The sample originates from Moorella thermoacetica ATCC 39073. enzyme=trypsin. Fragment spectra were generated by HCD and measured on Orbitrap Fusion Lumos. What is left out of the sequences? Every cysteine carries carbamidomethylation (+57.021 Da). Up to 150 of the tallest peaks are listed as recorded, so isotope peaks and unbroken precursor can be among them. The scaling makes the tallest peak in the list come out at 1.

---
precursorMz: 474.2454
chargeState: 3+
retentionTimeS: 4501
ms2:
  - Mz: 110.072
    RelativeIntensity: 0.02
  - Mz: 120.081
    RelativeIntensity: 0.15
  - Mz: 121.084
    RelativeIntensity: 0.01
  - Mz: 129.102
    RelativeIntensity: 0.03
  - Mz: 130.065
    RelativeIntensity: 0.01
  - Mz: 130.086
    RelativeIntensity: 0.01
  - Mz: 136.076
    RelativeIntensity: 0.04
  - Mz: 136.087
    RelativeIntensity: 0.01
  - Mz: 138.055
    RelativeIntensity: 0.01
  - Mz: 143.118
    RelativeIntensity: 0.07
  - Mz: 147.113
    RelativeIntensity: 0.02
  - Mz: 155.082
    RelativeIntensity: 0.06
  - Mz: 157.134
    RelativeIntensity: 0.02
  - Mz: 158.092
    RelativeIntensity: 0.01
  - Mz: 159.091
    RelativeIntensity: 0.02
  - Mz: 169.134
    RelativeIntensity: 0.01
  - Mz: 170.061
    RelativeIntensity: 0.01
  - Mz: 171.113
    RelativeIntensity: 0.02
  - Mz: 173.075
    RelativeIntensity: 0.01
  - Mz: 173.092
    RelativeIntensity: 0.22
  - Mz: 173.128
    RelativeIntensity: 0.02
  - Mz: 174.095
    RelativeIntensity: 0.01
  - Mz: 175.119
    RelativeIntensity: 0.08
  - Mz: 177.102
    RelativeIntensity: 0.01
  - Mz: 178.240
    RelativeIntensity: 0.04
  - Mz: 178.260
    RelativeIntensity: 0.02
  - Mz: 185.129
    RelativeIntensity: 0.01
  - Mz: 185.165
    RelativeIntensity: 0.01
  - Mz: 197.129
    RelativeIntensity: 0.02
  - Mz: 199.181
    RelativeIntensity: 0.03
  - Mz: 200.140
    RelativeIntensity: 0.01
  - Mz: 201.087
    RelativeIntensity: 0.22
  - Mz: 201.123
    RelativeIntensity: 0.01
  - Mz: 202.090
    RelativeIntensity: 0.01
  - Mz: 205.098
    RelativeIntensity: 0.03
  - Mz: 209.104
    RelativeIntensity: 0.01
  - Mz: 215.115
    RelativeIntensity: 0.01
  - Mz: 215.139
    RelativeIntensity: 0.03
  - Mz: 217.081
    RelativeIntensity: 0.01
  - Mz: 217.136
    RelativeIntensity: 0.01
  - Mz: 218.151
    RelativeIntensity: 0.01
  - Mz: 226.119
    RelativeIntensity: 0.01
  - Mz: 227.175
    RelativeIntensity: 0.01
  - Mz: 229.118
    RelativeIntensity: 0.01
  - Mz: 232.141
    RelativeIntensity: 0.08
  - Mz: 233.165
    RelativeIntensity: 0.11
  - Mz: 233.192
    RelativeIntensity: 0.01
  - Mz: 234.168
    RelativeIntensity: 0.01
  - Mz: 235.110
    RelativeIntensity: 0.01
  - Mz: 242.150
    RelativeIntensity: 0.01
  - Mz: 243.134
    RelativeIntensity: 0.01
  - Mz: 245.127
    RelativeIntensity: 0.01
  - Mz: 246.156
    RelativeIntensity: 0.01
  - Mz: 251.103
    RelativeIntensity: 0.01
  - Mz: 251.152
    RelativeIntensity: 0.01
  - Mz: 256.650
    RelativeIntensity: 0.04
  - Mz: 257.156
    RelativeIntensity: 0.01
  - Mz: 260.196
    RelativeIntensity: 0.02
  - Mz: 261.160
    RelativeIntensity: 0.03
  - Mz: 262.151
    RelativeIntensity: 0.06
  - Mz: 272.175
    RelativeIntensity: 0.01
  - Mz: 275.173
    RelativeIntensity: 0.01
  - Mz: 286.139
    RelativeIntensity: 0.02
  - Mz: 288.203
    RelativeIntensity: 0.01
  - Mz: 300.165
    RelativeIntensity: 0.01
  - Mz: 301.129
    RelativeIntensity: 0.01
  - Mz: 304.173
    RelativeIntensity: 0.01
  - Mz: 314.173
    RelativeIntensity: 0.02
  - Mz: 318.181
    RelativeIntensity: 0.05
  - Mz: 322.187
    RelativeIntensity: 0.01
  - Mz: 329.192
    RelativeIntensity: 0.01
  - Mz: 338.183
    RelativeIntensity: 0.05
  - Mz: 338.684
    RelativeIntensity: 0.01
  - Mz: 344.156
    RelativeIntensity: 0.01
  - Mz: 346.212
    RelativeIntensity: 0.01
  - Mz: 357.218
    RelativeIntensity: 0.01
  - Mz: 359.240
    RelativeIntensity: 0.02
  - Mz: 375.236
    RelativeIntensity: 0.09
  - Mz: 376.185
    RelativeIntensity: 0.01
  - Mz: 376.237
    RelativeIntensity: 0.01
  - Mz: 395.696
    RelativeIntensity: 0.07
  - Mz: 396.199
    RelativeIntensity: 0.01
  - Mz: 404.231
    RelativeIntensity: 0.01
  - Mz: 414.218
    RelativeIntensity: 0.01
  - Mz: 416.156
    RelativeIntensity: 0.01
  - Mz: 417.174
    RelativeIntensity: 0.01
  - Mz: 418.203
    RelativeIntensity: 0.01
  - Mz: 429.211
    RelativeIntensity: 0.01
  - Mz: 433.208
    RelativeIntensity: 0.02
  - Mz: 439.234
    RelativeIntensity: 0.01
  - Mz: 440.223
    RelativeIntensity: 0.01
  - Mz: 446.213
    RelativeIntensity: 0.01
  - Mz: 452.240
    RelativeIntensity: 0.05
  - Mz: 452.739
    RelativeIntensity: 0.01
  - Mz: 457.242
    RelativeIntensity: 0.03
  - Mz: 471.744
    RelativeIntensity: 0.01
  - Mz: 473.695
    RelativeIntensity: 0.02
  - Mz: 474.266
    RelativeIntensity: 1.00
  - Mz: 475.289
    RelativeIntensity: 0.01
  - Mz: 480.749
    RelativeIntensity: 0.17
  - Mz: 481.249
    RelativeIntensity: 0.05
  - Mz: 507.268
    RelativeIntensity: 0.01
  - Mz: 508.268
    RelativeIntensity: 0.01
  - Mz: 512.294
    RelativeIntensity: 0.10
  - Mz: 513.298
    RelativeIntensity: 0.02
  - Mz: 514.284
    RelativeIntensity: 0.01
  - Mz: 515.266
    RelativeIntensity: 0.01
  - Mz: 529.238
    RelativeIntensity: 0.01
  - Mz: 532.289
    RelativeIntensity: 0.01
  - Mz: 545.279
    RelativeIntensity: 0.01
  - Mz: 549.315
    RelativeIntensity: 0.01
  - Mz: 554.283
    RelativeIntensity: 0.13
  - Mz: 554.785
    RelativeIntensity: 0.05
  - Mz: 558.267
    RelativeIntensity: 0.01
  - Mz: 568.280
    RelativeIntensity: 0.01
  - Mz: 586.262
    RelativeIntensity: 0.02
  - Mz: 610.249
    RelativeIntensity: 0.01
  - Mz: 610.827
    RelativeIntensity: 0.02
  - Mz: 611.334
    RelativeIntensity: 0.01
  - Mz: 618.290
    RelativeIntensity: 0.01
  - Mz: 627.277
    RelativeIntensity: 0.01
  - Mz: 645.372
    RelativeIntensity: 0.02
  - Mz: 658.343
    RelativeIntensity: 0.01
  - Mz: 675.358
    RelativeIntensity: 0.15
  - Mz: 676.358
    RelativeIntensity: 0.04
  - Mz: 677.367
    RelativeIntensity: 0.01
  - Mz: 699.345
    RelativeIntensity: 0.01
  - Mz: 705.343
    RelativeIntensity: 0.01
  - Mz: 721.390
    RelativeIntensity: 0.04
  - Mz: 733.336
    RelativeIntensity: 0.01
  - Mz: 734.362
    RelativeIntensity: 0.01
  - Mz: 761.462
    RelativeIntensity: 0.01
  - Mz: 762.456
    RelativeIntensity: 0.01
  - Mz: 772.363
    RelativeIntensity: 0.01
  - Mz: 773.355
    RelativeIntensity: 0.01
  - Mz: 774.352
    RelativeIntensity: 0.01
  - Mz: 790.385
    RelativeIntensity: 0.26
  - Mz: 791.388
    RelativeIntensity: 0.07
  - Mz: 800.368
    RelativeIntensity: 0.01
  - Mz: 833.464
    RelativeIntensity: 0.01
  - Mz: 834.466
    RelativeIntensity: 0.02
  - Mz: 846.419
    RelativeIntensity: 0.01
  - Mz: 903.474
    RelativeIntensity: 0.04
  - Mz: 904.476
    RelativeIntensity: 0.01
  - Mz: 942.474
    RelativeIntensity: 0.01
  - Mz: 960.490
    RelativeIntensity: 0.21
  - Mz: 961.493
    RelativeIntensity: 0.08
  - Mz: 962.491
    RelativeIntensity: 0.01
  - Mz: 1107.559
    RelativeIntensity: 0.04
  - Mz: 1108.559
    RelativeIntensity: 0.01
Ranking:
- AELFGIDYHISR (0.99)
Modified residues: none
Molecular formula: C65H97N17O19
Calculated mass: 1419.7147 Da
Error: -0.2 ppm
Neutral mass: 1419.714 Da
Peak labels: 110.072: imm. H | 120.081: imm. F | 121.084: imm. F 13C | 136.076: imm. Y | 143.118: int(GI-CO) | 158.092: y1-NH3 | 171.113: int(GI) | 173.092: a2 | 173.128: int(IS-CO) | 174.095: a2 13C | 175.119: y1 | 177.102: int(FG-CO) | 201.087: b2 | 201.123: int(IS) | 202.090: b2 13C | 205.098: int(FG) | 215.139: int(EL-CO) | 229.118: int(ID) | 233.165: int(LF-CO) | 234.168: int(LF-CO) 13C | 243.134: int(EL) | 245.127: y2-NH3 | 251.152: int(HI) | 256.650: y4++ | 261.160: int(LF) | 262.151: y2 | 286.139: int(GID) | 301.129: int(YH) | 314.173: b3 | 318.181: int(LFG) | 338.183: y5++ | 338.684: y5++ 13C | 375.236: y3 | 376.237: y3 13C | 395.696: y6++ | 396.199: y6++ 13C | 416.156: int(DYH) | 433.208: int(FGID) | 452.240: y7++ | 452.739: y7++ 13C | 471.744: y8-H2O++ | 480.749: y8++ | 481.249: y8++ 13C | 512.294: y4 | 513.298: y4 13C | 529.238: int(IDYH) | 545.279: y9-H2O++ | 554.283: y9++ | 554.785: y9++ 13C | 610.827: y10++ | 611.334: y10++ 13C | 675.358: y5 | 676.358: y5 13C | 677.367: y5 13C2 | 773.355: y6-NH3 | 774.352: y6-NH3 13C | 790.385: y6 | 791.388: y6 13C | 903.474: y7 | 904.476: y7 13C | 942.474: y8-H2O | 960.490: y8 | 961.493: y8 13C | 962.491: y8 13C2 | 1107.559: y9 | 1108.559: y9 13C